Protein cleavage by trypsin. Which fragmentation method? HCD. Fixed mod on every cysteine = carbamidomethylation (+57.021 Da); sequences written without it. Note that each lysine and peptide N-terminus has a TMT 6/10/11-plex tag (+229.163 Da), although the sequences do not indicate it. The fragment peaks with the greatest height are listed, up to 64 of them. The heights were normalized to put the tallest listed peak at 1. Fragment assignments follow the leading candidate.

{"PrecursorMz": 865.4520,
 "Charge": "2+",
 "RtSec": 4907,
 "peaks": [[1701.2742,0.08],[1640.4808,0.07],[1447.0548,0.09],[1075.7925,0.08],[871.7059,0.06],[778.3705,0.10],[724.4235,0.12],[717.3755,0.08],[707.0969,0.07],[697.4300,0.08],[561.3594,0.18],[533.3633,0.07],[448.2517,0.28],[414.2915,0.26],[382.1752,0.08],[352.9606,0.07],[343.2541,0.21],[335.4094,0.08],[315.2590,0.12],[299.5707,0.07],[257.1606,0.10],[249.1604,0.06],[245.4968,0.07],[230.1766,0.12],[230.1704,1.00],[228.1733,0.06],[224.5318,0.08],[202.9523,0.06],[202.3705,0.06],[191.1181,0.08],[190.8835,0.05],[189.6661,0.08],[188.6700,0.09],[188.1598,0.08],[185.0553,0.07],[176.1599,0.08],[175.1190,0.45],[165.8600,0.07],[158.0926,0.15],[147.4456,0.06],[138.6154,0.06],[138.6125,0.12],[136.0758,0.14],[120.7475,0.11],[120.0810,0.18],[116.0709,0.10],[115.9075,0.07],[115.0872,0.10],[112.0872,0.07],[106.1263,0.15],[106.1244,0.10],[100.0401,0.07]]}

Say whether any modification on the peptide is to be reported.
No, nothing to report.

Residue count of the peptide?
13 residues long.

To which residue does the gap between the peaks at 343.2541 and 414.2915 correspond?
The spacing of 71.0374 matches alanine (A), whose residue mass is 71.0371.

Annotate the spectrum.
112.09 imm. R-17
120.08 imm. F
136.08 imm. Y
158.09 y1-17
175.12 y1
230.17 tag ion
257.16 y2-17
315.26 a1
343.25 b1
382.18 int. AFY
414.29 b2
448.25 y4
533.36 a3
561.36 b3
724.42 b4
778.37 y7

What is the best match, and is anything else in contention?
1) LAFYIDSQDSSVR [99%]

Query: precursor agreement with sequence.
Referenced to the computed m/z of 865.4516, the error is +0.5 ppm.